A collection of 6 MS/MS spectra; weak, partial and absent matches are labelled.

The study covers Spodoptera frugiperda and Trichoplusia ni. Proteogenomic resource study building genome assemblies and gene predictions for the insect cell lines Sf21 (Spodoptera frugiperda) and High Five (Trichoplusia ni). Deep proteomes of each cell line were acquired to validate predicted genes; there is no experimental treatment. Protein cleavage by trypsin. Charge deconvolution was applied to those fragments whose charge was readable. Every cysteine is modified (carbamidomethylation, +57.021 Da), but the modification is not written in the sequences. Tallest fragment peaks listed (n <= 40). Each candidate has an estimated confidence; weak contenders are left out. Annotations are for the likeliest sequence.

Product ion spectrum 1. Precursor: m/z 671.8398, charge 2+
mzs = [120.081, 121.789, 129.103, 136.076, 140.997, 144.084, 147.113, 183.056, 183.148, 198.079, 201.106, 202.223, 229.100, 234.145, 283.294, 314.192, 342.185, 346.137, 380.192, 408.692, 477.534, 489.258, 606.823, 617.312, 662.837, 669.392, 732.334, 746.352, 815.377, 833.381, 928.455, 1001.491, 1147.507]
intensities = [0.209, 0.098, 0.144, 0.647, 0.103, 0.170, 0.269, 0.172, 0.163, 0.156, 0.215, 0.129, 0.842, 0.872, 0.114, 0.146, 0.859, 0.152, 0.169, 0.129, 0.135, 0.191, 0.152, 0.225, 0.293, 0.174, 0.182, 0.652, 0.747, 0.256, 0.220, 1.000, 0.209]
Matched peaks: no assignments
Suggested sequence: no reliable match

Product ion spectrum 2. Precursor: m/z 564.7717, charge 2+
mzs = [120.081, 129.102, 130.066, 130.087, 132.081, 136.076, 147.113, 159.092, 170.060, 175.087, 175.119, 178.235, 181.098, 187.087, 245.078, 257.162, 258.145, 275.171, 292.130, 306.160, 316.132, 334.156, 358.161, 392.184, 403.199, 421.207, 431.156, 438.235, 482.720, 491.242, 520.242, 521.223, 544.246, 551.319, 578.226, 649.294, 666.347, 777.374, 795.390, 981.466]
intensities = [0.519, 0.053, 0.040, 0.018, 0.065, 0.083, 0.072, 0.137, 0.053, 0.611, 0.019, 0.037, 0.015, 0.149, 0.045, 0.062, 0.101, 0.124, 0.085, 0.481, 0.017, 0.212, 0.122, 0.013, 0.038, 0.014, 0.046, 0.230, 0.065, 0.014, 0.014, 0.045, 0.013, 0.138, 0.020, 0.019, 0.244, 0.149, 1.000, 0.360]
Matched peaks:
147.113 y1 +K
275.171 y2 +Q
438.235 y3 +Y
551.319 y4 +I
666.347 y5 +D
795.390 y6 +E
981.466 y7 +W
491.242 y7 2+
334.156 b2 +FW
578.226 b4 +ED
129.102 y1-H2O
130.087 y1-NH3
257.162 y2-H2O
258.145 y2-NH3
421.207 y3-NH3
777.374 y6-H2O
482.720 y7-NH3 2+
306.160 a2
245.078 int(ED)
292.130 int(YQ)
316.132 int(WE)
358.161 int(EDI)
392.184 int(DIY)
431.156 int(WED)
520.242 int(DIYQ)
521.223 int(EDIY)
120.081 Imm-F
136.076 Imm-Y
159.092 Imm-W
Suggested sequence: FWEDIYQK [0.99]
Modified residues: none
Calculated monoisotopic mass: 1127.5288 Da
Precursor error: +0.1 ppm
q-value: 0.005
Residues whose order the peaks leave open: none

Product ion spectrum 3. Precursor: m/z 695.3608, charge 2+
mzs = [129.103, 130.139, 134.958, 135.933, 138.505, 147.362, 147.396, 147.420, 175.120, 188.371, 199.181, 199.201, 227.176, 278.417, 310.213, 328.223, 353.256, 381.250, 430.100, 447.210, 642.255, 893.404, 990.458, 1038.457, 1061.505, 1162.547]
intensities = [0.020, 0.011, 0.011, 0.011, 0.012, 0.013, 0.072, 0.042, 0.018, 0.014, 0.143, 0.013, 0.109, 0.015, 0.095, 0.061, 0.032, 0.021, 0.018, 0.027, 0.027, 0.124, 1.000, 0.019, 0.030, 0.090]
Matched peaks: no assignments
Suggested sequence: not identified

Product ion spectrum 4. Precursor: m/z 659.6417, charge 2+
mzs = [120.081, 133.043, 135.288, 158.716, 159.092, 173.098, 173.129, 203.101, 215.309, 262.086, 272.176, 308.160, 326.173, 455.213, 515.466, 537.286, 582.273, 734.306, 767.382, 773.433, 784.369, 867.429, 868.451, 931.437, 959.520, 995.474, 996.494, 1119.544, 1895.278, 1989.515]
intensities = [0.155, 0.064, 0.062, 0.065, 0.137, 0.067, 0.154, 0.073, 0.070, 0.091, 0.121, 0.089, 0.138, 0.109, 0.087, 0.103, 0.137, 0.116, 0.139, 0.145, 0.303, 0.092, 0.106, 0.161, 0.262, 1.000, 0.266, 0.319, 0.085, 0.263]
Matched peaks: no assignments
Suggested sequence: unknown

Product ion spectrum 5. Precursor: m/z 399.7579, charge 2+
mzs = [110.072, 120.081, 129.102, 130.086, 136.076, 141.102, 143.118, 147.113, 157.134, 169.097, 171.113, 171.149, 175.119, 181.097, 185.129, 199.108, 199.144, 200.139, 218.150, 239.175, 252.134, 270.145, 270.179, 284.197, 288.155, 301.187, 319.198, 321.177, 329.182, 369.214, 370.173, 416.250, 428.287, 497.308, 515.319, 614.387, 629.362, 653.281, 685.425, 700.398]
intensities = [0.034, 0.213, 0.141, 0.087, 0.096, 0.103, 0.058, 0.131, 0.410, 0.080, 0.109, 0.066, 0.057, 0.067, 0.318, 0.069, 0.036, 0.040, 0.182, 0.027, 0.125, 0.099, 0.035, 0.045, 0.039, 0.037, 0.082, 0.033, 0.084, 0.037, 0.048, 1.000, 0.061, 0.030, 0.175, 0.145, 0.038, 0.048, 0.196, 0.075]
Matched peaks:
147.113 y1 +K
218.150 y2 +A
319.198 y3 +T
416.250 y4 +P
515.319 y5 +V
614.387 y6 +V
685.425 y7 +A
185.129 b2 +IA
284.197 b3 +V
129.102 y1-H2O
130.086 y1-NH3
200.139 y2-H2O
301.187 y3-H2O
497.308 y5-H2O
157.134 a2
143.118 int(AV-CO)
171.113 int(AV)
171.149 int(VV-CO)
181.097 int(PT-H2O)
199.108 int(PT)
199.144 int(VV)
252.134 int(PTA-H2O)
270.145 int(PTA)
270.179 int(AVV)
369.214 int(VPTA)
Suggested sequence: IAVVPTAK [0.99]
Modified residues: none
Calculated monoisotopic mass: 797.5011 Da
Precursor error: +0.2 ppm
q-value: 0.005
Residues whose order the peaks leave open: none

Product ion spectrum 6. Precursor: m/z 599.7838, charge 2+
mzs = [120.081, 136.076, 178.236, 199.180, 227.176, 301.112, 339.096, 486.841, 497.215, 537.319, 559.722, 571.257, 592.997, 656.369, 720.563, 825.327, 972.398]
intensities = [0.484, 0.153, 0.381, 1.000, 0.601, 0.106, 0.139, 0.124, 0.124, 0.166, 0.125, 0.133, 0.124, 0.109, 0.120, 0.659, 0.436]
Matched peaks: no assignments
Suggested sequence: no peptide assigned